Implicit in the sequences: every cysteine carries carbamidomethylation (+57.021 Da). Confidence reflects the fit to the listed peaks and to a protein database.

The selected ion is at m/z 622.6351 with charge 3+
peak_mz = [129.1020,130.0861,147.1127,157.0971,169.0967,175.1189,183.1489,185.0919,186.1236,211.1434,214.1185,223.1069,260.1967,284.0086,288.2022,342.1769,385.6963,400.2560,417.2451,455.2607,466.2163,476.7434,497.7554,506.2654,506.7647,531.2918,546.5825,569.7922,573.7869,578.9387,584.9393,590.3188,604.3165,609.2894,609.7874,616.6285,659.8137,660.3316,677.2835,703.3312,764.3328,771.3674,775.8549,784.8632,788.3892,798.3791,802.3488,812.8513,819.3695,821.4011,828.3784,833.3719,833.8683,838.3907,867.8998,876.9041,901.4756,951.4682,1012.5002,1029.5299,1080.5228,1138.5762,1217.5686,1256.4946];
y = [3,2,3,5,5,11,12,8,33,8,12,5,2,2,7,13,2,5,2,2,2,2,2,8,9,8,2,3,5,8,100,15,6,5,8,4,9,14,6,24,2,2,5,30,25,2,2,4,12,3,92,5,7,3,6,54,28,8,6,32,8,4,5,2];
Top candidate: LPSYSTHELCERFAR [high]
Modifications: only the fixed ones | Calculated mass: 1864.8890 Da | Protein match: Ubiquitin carboxyl-terminal hydrolase 25 (USP25, Q9UHP3) | Measured neutral mass: 1864.883 Da
Explained peaks: y14(3+) = 584.9393, y13(2+) = 828.3784, y14(2+) = 876.9041, y12(2+) = 784.8632, y11(2+) = 703.3312, y13-H2O(2+) = 819.3695, a2 = 183.1489, y1 = 175.1189, y10(2+) = 659.8137, y7 = 951.4682, internal PS = 185.0919, b2 = 211.1434, y8 = 1080.5228, y14-H2O(2+) = 867.8998, internal PS-CO = 157.0971, y9(2+) = 609.2894, y9 = 1217.5686, y12-H2O(2+) = 775.8549, prec-H2O(3+) = 616.6285, y6 = 838.3907, b13-NH3(2+) = 802.3488

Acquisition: This sample is of Homo sapiens origin. The digesting enzyme was trypsin. Ions fragmented via HCD.